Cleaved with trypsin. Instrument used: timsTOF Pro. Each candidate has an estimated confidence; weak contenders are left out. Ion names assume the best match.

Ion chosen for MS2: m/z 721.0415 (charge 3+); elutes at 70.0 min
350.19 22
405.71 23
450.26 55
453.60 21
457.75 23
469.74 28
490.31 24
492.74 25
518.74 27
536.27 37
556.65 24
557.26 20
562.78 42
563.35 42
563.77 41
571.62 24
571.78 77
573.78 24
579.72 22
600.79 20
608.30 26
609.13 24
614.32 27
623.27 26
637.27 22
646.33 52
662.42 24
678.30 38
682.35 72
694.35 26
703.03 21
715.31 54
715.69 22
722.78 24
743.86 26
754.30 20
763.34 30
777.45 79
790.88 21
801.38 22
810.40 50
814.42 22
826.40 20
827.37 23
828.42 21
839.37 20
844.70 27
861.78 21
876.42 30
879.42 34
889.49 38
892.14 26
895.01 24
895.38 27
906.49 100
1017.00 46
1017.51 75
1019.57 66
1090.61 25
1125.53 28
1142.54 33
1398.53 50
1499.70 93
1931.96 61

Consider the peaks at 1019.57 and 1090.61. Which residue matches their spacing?
The step is 71.04; alanine (A) has residue mass 71.04 and matches it.

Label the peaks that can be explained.
y4 450.26, y5 563.35, y6 662.42, y7 777.45, y8 906.49, y9 1019.57, y10 1090.61, y18 1931.96, y19(2+) 1017.00, b6 682.35, b7 810.40, b7(2+) 405.71, b9(2+) 492.74, b10(2+) 536.27, b11 1142.54, b11(2+) 571.78, b14 1499.70, b8-H2O 879.42, b11-NH3 1125.53, b11-H2O(2+) 562.78, b15-H2O(2+) 790.88, b17-NH3(2+) 876.42, y19(2+) 13C 1017.51

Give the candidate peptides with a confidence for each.
KTTVDHQSSSAIEDVLGFVK (prob. 99%)

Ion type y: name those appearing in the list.
y4, y5, y6, y7, y8, y9, y10, y18 and y19.

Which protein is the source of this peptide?
Complement C8 alpha chain (A0A8C1Y7U2, Cyprinus carpio), residues 504 to 523 (not unique: other genes encoding it, 4).